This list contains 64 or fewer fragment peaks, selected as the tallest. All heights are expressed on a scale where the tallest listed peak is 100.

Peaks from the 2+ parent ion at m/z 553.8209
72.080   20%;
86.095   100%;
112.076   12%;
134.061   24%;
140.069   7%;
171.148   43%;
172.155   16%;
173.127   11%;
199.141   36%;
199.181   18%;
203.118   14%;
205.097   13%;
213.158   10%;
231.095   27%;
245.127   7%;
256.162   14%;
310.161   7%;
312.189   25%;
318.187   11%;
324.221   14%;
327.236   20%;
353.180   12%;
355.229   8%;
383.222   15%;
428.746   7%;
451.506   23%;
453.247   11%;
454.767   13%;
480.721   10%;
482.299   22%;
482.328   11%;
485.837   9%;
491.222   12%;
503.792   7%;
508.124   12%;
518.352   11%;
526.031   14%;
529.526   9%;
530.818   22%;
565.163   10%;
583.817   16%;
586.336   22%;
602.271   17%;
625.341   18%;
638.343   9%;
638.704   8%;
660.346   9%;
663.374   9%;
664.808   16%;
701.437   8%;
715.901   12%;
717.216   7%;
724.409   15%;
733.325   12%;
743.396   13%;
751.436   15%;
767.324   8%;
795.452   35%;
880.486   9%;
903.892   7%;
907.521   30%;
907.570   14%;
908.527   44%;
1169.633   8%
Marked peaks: y5+ = 625.34; y6+ +V = 724.41; y7+ +A = 795.45; y8+ +L = 908.53; y8++ = 454.77; b3+ +(fo)-AVL = 312.19; b4+ +A = 383.22; b5+ +V = 482.30; imm V = 72.08; imm L/I = 86.10
Candidate: (fo)-AVLAVAHLER, tentative
Precursor neutral mass: 1105.627 Da

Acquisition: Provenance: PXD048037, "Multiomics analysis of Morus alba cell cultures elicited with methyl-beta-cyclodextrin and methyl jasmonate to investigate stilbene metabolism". Sample from Morus alba. Sample details: material: suspension culture cells; extract: total protein, phenol extraction, tryptic digest; time: 48 h. Protease for the digest: trypsin. The instrument was 6550 iFunnel Q-TOF LC/MS, and the fragmentation method was CID.